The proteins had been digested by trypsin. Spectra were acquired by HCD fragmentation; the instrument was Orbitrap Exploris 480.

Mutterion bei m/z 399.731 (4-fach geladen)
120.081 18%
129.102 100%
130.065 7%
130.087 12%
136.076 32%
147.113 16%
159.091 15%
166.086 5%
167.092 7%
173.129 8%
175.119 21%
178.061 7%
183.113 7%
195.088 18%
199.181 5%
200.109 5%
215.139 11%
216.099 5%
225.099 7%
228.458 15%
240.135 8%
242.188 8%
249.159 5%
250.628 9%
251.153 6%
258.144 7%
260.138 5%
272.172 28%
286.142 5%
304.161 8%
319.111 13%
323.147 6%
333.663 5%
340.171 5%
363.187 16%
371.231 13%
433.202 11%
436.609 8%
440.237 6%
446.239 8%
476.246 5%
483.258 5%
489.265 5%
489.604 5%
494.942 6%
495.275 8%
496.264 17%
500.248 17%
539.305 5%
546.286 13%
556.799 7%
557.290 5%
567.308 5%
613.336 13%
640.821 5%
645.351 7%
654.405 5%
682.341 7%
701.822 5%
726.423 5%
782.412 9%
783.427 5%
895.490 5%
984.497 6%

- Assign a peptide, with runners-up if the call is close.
  - LKEIKEELLHSEK: near certain, 99%

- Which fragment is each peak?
  147.113 y1; 363.187 y3; 500.248 y4; 250.628 y4++; 613.336 y5; 726.423 y6; 984.497 y8; 556.799 y9++; 494.942 y12+++; 242.188 b2; 371.231 b3; 129.102 y1-H2O; 130.087 y1-NH3; 258.144 y2-H2O; 495.275 y12+++ 13C

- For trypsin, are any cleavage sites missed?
  Number missed: 2, directly after K2 and K5.

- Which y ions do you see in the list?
  y1, y3, y4, y5, y6, y8, y9 and y12.

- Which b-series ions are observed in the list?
  b2 and b3.

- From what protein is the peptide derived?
  Probable ATP-dependent RNA helicase DDX56 (DDX56, Q9NY93), residues 447 to 459.